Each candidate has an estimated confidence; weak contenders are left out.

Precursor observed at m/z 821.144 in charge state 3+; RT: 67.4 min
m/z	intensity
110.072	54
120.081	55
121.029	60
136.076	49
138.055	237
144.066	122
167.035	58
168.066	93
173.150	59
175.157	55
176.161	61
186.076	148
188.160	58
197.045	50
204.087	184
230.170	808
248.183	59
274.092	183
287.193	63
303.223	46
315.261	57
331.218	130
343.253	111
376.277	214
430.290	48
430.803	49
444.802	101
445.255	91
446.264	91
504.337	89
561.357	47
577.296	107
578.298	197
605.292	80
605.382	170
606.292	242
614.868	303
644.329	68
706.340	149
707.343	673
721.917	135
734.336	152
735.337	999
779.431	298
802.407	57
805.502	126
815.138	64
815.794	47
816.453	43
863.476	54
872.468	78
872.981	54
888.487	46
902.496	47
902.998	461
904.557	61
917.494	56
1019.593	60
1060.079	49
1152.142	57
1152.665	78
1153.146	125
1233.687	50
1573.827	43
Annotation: intact tag at 230.170, a1 at 315.261, b1 at 343.253, y1 at 376.277, b2 at 430.290, b4++ at 444.802, y2 at 504.337, y3 at 605.382, b7++ at 614.868, b9++ at 721.917, b10++ at 779.431, y5 at 805.502, parent-H2O+++ at 815.138, b12-H2O++ at 863.476, b12++ at 872.468, y6 at 904.557, y7 at 1019.593, y15++ at 1060.079, y9 at 1233.687, y12 at 1573.827
ID: [TMT6plex]-LSTK[TMT6plex]PQDVDDVSITQK[TMT6plex] [99%]
PTMs: a TMT 6/10/11-plex tag on the N-terminus, a TMT 6/10/11-plex tag on K4 and a TMT 6/10/11-plex tag on K16 | Backbone bonds with an ion: 11 of 15 | Protein: Albumin domain-containing protein (AFM, A0ABI7XFI2) | Taxon: Felis catus | Measured neutral mass: 2460.410 Da | Residues whose order the peaks leave open: T3-K4, P5-D7, V8-D9

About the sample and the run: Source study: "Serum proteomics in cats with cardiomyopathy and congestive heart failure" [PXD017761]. Sample from Felis catus. Sample conditions: material: serum. Protein digestion was performed with trypsin. For these measurements the instrument was Q Exactive.